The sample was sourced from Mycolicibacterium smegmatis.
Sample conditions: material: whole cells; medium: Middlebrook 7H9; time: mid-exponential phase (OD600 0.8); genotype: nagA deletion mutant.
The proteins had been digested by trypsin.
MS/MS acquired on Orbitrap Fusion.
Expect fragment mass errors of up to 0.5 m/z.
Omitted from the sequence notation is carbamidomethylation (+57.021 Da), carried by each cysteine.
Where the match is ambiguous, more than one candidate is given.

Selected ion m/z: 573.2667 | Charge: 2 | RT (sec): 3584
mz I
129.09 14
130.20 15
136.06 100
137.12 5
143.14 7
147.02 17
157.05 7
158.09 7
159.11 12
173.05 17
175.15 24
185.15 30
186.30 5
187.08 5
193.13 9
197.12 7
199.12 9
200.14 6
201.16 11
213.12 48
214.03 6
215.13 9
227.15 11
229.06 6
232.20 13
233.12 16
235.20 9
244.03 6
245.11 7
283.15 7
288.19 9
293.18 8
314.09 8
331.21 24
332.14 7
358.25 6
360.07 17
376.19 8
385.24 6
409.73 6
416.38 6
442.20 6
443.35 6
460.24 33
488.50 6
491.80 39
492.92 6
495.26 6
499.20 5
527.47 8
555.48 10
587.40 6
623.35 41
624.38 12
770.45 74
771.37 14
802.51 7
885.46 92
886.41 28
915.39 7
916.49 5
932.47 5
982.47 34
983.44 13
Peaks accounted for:
m/z 885.46: y7
m/z 770.45: y6
m/z 623.35: y5
m/z 491.80: y8++
m/z 982.47: y8
m/z 460.24: y4
m/z 886.41: y7 isotope
m/z 331.21: y3
m/z 175.15: y1
m/z 233.12: a2
m/z 771.37: y6 isotope
m/z 232.20: y2
m/z 983.44: y8 isotope
m/z 624.38: y5 isotope
m/z 215.13: y2-NH3
m/z 376.19: b3
m/z 158.09: y1-NH3
m/z 157.05: y1-H2O
m/z 442.20: y4-H2O
m/z 358.25: b3-H2O
m/z 495.26: a4
What it could be:
#1 YPDFYEVGR (prob. 0.98)
PTMs: none
Calculated mass: 1144.5189 Da
Precursor mass error: -0.1 ppm
Matched intensity: 50%
Cleavages seen: 8 of 8
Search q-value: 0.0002
Stretches of unproven order: none